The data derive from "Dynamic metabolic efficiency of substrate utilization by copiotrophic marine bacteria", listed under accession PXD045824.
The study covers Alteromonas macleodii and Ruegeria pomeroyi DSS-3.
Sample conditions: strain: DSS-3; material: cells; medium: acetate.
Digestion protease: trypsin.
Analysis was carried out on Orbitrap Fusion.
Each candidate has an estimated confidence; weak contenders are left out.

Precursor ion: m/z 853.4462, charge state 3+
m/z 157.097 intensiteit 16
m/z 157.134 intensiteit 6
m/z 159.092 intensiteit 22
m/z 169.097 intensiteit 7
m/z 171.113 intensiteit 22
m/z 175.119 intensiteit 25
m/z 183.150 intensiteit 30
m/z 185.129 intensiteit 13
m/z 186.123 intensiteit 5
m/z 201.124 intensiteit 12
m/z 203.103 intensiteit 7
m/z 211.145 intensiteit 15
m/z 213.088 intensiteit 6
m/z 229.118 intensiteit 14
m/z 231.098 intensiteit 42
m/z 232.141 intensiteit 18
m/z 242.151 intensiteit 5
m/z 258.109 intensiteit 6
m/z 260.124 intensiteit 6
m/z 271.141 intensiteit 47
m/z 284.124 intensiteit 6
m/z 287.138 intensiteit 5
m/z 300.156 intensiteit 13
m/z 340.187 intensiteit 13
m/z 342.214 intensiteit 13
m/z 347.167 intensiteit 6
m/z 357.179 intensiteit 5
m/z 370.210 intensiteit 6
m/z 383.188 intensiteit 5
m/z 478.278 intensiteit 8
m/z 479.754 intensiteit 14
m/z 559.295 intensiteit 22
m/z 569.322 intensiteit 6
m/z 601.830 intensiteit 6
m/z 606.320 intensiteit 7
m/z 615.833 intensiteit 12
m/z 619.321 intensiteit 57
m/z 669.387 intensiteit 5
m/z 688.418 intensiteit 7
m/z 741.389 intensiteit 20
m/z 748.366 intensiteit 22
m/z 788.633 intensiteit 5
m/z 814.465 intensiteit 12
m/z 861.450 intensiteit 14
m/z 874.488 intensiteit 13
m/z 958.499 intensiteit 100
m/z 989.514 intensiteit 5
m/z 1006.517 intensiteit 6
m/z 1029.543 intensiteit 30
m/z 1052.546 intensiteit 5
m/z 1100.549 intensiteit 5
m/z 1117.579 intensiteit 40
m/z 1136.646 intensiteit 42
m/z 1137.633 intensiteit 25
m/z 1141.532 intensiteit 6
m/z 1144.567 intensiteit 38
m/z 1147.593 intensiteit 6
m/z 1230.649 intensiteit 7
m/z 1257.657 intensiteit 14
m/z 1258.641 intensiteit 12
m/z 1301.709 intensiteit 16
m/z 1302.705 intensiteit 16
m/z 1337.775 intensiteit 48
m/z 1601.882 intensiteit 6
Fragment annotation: 175.119 = y1, 619.321 = y5, 748.366 = y6, 861.450 = y7, 958.499 = y8, 479.754 = y8++, 1029.543 = y9, 1144.567 = y10, 1257.657 = y11, 171.113 = b2, 478.278 = b5, 688.418 = b7, 874.488 = b8, 989.514 = b9, 1117.579 = b10, 559.295 = b10++, 1230.649 = b11, 615.833 = b11++, 1301.709 = b12, 287.138 = y2-NH3, 1100.549 = b10-NH3, 157.134 = int. LA-CO, 169.097 = int. AP, 183.150 = int. PI-CO, 185.129 = int. LA, 201.124 = int. ID-CO, 211.145 = int. PI, 229.118 = int. ID, 242.151 = int. QL, 284.124 = int. DAP, 300.156 = int. AID, 340.187 = int. PIE, 357.179 = int. DQL, 159.092 = Imm-W, 1302.705 = b12 isotope
Rank 1: AVLGHPIWDQLAIDAPIEPAFER [good, 90%]
Explained intensity: 62% | Bonds covered: 15 of 22 | Observed mass: 2557.317 Da | Residues whose order the peaks leave open: A1-V2, L3-H5, P6-I7, P19-E22